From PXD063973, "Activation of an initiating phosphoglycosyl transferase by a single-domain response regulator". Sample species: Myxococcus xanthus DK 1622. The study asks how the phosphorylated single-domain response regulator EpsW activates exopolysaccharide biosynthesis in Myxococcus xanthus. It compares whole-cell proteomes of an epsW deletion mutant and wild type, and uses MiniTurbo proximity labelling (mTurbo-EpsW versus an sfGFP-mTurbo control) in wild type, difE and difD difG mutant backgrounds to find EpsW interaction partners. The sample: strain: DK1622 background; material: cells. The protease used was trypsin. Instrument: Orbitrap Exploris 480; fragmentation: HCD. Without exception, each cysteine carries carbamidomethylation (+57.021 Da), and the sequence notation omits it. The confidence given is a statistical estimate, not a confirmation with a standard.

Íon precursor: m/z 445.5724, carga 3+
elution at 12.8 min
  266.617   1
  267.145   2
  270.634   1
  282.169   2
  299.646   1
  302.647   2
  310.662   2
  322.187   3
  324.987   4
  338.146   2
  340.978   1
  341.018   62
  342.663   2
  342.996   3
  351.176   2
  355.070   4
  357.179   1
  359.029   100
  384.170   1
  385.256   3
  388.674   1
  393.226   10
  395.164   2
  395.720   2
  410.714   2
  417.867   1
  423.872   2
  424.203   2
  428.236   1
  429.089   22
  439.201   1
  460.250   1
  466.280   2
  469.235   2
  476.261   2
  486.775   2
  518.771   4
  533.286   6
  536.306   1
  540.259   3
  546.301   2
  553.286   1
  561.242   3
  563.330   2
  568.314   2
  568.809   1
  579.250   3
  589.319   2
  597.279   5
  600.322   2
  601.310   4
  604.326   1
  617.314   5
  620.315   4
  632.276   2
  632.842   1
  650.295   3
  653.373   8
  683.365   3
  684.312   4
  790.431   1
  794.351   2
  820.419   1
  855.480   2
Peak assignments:
395.72 → y7++
469.24 → y8++
486.78 → y9-CH4SO++
518.77 → y9++
653.37 → y6
790.43 → y7
Best match: AGAVVM[Oxidation]HPGPINR (good, 90%)
Monoisotopic mass: 1333.6925 Da; Matched intensity: 6%; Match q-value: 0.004; From protein: Aspartate carbamoyltransferase catalytic subunit (pyrB, Q1D6L9); Protein positions: 249-261; Observed mass: 1333.695 Da
Another precursor seems to contribute: AEHGPSASGM[Oxidation]AFR, 3+, precursor 445.20. Ions: y2 322.19, b3 338.15, y3 393.23, b4 395.16, y4 540.26, b6 579.25, y5 597.28, y6 684.31